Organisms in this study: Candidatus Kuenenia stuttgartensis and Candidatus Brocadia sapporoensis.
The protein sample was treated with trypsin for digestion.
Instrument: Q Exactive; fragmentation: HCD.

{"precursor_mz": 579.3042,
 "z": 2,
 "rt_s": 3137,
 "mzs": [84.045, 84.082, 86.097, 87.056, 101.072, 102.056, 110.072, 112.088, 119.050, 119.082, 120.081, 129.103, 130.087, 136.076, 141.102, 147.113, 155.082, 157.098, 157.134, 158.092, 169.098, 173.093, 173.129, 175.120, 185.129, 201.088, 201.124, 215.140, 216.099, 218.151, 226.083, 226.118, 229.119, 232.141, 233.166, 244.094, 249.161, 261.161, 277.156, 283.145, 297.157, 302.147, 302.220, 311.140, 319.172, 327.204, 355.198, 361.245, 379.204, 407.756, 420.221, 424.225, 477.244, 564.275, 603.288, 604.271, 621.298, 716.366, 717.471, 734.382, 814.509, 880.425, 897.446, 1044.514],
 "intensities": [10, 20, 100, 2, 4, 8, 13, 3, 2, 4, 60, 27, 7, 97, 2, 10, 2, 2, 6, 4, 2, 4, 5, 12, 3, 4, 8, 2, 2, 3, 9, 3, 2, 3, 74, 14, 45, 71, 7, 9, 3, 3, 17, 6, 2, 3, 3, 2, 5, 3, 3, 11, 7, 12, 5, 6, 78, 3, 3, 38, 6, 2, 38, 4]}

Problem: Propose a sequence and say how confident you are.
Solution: LFYIGSGTSGR
Confidence in the match: confident

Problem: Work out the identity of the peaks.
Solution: 175.12 [y(1)], 232.14 [y(2)], 319.17 [y(3)], 420.22 [y(4)], 477.24 [y(5)], 564.28 [y(6)], 621.30 [y(7)], 734.38 [y(8)], 897.45 [y(9)], 1044.51 [y(10)], 261.16 [b(2)], 424.23 [b(3)], 158.09 [y(1)-NH3], 302.15 [y(3)-NH3], 603.29 [y(7)-H2O], 604.27 [y(7)-NH3], 716.37 [y(8)-H2O], 880.43 [y(9)-NH3], 233.17 [a(2)], 249.16 [internal YI-CO], 277.16 [internal YI], 283.15 [internal FY-CO], 311.14 [internal FY], 86.10 [immonium L/I], 112.09 [immonium R-NH3], 120.08 [immonium F], 136.08 [immonium Y]

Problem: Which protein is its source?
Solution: N-acetylmuramic acid 6-phosphate etherase (murQ, Q1Q604, Kuenenia stuttgartiensis), residues 81 to 91 (other genes whose proteins hold it: 1).

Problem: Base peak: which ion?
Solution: The signal at m/z 86.097 corresponds to immonium L/I, namely the immonium ion of leucine or isoleucine.

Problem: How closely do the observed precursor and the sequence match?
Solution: Calc. m/z 579.3011, error +5.3 ppm.

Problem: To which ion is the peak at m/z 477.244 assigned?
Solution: The peak at m/z 477.244 is assigned to y(5), which represents the last 5 residues (GTSGR), charge 1+.